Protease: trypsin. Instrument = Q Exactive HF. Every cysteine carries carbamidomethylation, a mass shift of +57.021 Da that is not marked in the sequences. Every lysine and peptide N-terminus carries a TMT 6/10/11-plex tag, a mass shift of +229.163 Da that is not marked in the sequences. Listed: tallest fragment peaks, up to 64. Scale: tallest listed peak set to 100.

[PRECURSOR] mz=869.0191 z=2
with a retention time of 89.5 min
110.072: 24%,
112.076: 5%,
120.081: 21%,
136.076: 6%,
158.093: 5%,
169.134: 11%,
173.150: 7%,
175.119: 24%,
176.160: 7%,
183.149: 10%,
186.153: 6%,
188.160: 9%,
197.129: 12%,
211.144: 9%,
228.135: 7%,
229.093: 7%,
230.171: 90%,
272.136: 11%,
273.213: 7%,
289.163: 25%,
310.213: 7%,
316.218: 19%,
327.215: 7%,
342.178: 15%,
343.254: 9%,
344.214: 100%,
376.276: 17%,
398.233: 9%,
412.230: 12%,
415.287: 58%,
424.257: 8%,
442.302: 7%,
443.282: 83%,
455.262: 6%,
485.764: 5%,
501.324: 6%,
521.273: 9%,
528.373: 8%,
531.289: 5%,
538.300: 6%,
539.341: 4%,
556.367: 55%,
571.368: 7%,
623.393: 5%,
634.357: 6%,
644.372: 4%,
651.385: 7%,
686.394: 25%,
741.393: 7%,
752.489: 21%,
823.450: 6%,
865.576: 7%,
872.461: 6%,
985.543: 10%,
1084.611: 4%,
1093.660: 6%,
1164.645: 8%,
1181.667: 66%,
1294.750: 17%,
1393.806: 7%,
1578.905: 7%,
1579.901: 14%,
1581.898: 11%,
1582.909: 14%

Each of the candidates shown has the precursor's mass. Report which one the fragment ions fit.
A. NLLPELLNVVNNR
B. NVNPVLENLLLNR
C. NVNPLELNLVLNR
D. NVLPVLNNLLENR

(D)
Matched b and y fragment ions: 4 for A, 6 for B, 7 for C and 16 for D.

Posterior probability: 0.99
Fragment assignments: 158.093 -> y1-NH3; 169.134 -> int. PV-CO; 175.119 -> y1; 183.149 -> int. LP-CO; 197.129 -> int. PV; 211.144 -> int. LP; 228.135 -> int. LN; 229.093 -> int. NN; 230.171 -> cleaved tag; 272.136 -> y2-NH3; 289.163 -> y2; 310.213 -> int. VLP; 316.218 -> a1; 342.178 -> int. LNN; 344.214 -> b1; 415.287 -> a2; 424.257 -> int. PVLN; 443.282 -> b2; 455.262 -> int. LNNL; 528.373 -> a3; 531.289 -> y4; 538.300 -> int. PVLNN; 539.341 -> b3-NH3; 556.367 -> b3; 644.372 -> y5; 651.385 -> int. PVLNNL; 741.393 -> y6-NH3; 752.489 -> b5; 865.576 -> b6; 872.461 -> y7; 985.543 -> y8; 1084.611 -> y9; 1093.660 -> b8; 1164.645 -> y10-NH3; 1181.667 -> y10; 1294.750 -> y11; 1393.806 -> y12